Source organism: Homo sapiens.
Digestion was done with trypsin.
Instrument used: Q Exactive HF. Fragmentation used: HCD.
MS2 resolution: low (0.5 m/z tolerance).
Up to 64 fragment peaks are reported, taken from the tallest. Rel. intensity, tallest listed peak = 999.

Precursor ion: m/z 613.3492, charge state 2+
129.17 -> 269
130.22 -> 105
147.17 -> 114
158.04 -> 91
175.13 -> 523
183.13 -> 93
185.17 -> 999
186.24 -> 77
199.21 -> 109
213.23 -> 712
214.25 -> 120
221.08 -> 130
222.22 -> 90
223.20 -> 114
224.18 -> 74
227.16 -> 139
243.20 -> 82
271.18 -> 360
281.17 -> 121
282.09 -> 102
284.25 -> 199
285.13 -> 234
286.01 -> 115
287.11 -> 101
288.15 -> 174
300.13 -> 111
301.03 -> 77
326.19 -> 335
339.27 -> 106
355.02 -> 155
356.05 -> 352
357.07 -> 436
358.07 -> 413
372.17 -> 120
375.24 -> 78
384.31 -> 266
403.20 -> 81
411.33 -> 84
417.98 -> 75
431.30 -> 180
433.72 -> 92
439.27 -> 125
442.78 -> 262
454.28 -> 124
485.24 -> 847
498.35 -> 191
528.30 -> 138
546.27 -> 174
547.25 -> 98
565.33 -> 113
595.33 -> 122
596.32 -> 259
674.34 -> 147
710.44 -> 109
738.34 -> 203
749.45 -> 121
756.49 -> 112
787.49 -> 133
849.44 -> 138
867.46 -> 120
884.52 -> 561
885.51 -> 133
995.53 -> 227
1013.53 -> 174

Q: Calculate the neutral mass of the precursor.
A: In daltons, 1224.684, from (m/z − 1.00728) × 2.

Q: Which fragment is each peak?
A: 147.17 -> y1, 284.25 -> y2, 431.30 -> y3, 546.27 -> y4, 674.34 -> y5, 787.49 -> y6, 884.52 -> y7, 442.78 -> y7++, 1013.53 -> y8, 213.23 -> b2, 439.27 -> b4, 129.17 -> y1-H2O, 528.30 -> y4-H2O, 867.46 -> y7-NH3, 995.53 -> y8-H2O, 185.17 -> a2, 411.33 -> a4, 885.51 -> y7 isotope

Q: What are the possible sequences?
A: VIEPLKDFHK [high, 99%]

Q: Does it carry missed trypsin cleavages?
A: The chain stayed uncut after K6, which makes 1.